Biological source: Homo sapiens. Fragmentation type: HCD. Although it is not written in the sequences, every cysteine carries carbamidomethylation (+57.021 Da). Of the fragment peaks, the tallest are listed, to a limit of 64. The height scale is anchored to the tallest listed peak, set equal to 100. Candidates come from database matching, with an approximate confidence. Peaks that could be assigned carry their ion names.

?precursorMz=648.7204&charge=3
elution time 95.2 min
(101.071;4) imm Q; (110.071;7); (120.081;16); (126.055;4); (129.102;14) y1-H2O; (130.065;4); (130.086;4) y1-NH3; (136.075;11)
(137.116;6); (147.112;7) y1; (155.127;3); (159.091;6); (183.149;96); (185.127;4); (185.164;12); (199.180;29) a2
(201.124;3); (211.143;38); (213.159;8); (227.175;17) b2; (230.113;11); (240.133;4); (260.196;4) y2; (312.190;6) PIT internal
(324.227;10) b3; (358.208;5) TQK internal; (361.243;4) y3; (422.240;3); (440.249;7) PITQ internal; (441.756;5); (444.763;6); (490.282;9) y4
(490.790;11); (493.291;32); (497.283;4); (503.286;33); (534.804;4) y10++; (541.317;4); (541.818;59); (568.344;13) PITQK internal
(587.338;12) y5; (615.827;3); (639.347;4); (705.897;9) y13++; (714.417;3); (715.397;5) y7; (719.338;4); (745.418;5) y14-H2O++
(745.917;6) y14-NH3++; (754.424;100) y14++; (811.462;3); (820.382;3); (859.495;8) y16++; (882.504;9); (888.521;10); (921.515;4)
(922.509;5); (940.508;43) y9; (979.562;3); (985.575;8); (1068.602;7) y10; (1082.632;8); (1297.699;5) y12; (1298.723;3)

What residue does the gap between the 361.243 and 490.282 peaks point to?
gap=129.039; residue=glutamate (E); residue mass=129.043

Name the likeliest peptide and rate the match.
#1 LLPIPITQKPQGAPETLK, probability 0.99

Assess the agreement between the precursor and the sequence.
Theoretical m/z = 648.7225, thus error = -3.2 ppm.

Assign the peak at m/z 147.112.
The annotation at m/z 147.112 is y1, which stands for the last residue (K), charge 1+.